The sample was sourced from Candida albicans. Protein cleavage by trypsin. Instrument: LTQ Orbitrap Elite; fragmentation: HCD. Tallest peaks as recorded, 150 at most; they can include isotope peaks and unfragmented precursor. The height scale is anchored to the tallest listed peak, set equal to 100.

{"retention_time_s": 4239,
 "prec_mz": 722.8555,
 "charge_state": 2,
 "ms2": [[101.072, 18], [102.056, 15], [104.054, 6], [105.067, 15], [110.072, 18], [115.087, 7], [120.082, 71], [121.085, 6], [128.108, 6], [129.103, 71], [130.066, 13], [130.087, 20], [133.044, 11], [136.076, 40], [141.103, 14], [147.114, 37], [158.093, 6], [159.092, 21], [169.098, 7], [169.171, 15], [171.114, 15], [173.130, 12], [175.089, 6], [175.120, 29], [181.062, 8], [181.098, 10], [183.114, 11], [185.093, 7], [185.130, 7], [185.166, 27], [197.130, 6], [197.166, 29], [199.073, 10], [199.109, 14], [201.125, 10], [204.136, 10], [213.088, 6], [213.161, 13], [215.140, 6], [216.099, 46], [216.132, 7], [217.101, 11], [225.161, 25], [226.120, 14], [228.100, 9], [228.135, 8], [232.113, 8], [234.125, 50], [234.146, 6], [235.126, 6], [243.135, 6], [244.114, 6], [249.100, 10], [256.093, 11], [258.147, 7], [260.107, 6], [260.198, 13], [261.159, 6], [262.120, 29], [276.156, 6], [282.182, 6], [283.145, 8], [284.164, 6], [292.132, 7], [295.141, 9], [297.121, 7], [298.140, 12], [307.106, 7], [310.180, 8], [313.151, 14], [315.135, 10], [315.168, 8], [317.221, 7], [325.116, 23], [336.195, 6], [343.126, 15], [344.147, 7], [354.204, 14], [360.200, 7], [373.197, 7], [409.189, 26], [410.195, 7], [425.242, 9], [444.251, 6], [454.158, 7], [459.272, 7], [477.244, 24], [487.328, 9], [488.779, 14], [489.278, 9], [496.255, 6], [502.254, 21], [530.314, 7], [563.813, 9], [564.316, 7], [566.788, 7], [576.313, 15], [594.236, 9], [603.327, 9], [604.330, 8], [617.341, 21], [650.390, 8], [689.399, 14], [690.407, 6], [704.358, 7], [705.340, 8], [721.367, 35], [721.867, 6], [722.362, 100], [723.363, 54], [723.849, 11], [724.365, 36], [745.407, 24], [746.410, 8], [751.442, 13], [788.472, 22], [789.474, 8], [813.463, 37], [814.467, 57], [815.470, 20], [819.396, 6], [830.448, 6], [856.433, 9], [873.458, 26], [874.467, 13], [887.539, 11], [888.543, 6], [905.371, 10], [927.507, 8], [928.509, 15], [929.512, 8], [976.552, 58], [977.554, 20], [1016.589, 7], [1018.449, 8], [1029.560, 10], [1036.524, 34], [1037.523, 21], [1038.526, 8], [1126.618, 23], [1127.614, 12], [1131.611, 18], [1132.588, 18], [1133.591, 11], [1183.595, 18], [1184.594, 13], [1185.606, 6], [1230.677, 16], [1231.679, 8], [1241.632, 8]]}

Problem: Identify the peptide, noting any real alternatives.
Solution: NFFYQQSAVNAR
P(correct): 0.99

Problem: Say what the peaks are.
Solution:
immonium Q	101.072
immonium F	120.082
immonium F+i	121.085
immonium Y	136.076
y1-NH3	158.093
y1	175.120
a2	234.125
a2+i	235.126
internal SAV	258.147
b2	262.120
y3	360.200
b3	409.189
b3+i	410.195
y4	459.272
y5	530.314
y6	617.341
y7	745.407
y7+i	746.410
y8-NH3	856.433
y8	873.458
y8+i	874.467
y9	1036.524
y9+i	1037.523
y9+2i	1038.526
y10	1183.595
y10+i	1184.594
y10+2i	1185.606

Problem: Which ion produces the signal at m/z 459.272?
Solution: At m/z 459.272: y4, corresponding to the last 4 residues (VNAR), charge 1+.

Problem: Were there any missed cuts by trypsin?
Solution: No site was missed.

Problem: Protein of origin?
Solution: Mitochondrial outer membrane protein porin (POR1, P83781), residues 113 to 124.

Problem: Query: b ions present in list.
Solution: b2 and b3.